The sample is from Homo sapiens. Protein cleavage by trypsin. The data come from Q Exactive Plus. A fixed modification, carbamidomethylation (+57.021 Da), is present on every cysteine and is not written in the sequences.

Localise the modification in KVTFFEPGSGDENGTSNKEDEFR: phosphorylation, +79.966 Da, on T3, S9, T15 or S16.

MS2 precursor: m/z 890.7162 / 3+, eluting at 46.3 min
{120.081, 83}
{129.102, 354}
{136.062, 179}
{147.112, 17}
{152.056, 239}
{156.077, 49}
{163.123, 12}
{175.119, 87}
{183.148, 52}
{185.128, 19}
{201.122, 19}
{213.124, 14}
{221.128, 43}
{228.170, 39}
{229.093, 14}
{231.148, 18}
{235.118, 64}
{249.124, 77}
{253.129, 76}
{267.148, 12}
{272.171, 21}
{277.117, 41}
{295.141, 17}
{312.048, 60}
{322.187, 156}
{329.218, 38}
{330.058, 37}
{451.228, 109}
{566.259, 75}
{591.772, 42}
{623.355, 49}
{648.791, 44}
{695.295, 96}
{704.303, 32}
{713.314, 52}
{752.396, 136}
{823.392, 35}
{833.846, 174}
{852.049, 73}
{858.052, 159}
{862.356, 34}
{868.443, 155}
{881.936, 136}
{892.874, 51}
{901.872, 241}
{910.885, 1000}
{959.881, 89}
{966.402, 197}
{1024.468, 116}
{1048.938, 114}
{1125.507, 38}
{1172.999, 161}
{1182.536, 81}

ion(s): b5+ at 623.355, b6+ at 752.396 and y17++ at 959.881 | fits: S9 | does not fit: T3. Putting the modification on S9 matches y11++ at 648.791, y12++ at 713.314 and y10+ at 1182.536; putting it on T15 does not. The observation of y12++ at 713.314, y8+ at 1024.468 and y10+ at 1182.536 is consistent with S9 and inconsistent with S16. S9 bears the modification, and the peptide is KVTFFEPGS[+79.9663]GDENGTSNKEDEFR.

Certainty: confident
Interpreted peaks: {"175.119": "y1+", "322.187": "y2+", "451.228": "y3+", "566.259": "y4+", "695.295": "y5+", "823.392": "y6+", "1024.468": "y8+", "1125.507": "y9+", "1182.536": "y10+", "591.772": "y10++", "648.791": "y11++", "713.314": "y12++", "959.881": "y17++", "228.170": "b2+", "329.218": "b3+", "623.355": "b5+", "752.396": "b6+", "704.303": "y12-H2O++", "833.846": "y15-H3PO4++", "862.356": "y16-H3PO4++", "910.885": "y17-H3PO4++", "1048.938": "y19-H3PO4++", "1172.999": "y21-H3PO4++", "858.052": "prec-H3PO4+++", "201.122": "internal-VT", "221.128": "internal-TF-CO", "249.124": "internal-TF", "267.148": "internal-FF-CO", "277.117": "internal-FE", "295.141": "internal-FF", "120.081": "imm. F"}